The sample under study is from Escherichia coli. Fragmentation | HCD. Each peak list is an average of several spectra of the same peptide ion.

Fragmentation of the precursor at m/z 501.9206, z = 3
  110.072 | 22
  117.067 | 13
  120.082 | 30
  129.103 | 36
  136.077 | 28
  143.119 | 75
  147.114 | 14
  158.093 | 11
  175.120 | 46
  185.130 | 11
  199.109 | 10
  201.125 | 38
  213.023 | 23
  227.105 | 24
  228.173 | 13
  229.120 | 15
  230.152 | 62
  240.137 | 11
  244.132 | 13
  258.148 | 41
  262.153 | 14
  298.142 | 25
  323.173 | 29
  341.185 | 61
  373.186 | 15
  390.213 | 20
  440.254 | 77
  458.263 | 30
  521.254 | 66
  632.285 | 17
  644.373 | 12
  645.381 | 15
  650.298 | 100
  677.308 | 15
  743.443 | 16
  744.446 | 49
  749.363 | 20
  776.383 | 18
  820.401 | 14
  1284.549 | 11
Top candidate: IS[Carbamidomethyl]TVPEAVEMQSR
Probability: 99%
Modified residues: carbamidomethylation on S2 | Theoretical neutral mass: 1502.7399 Da | Species: Escherichia coli
Ions assigned: {"158.093": "y(1)-NH3", "175.120": "y(1)", "199.109": "PE-CO internal", "201.125": "TV internal", "227.105": "PE internal", "229.120": "VE internal", "230.152": "a(2)", "240.137": "b(2)-H2O", "258.148": "b(2)", "262.153": "y(2)", "298.142": "PEA internal", "341.185": "b(3)-H2O", "373.186": "y(3)-NH3", "390.213": "y(3)", "440.254": "b(4)-H2O", "458.263": "b(4)", "521.254": "y(4)", "632.285": "y(5)-H2O", "650.298": "y(5)", "749.363": "y(6)", "820.401": "y(7)"}